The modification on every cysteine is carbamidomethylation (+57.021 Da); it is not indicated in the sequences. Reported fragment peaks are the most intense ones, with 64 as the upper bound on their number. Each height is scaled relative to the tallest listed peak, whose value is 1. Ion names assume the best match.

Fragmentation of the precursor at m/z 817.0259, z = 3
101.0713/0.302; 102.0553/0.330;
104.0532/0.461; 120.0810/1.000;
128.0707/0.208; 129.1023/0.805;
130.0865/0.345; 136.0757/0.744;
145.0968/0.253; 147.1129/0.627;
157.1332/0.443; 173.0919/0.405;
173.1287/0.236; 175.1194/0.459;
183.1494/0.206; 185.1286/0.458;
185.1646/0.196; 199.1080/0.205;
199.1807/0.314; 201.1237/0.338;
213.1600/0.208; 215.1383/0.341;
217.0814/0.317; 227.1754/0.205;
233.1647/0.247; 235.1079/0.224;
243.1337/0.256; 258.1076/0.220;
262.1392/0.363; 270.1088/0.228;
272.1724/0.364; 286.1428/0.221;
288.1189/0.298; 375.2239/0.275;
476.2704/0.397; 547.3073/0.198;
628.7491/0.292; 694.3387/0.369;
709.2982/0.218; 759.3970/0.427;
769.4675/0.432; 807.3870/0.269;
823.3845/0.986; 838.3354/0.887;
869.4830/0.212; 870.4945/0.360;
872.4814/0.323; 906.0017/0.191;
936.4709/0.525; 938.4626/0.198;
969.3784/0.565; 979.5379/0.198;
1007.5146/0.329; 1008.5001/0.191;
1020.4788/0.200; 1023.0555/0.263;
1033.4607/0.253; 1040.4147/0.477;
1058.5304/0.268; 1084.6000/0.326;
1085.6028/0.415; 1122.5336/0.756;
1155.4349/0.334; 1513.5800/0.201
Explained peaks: 147.1129: y1, 262.1392: y2, 375.2239: y3, 476.2704: y4, 547.3073: y5, 694.3387: y6, 823.3845: y7, 936.4709: y8, 1007.5146: y9, 1122.5336: y10, 709.2982: b5, 838.3354: b6, 969.3784: b7, 1040.4147: b8, 1155.4349: b9, 628.7491: b10++, 1513.5800: b13, 129.1023: y1-H2O, 130.0865: y1-NH3, 1058.5304: y10-CH4SO, 102.0553: a1, 145.0968: internal TA-CO, 157.1332: internal AI-CO, 173.0919: internal TA, 185.1286: internal AI, 215.1383: internal TL, 217.0814: internal DT, 243.1337: internal IE, 258.1076: internal ADA, 270.1088: internal ADT-H2O, 288.1189: internal ADT, 104.0532: M immonium, 136.0757: Y immonium
Top hit: ERYMEEMADTADAIEM(+15.99)ATLDK (prob. 0.99)
PTMs: oxidation on M16; Elemental formula: C100H161N25O40S3; Calculated mass: 2448.0495 Da; Source protein: Dynactin subunit 1 (DCTN1, Q14203); Taxon: Homo sapiens

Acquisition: Sample species: Homo sapiens. Sample details: material: cell line; strain: SKOV3IP1. The digest was prepared with trypsin. Ion dissociation was performed by HCD.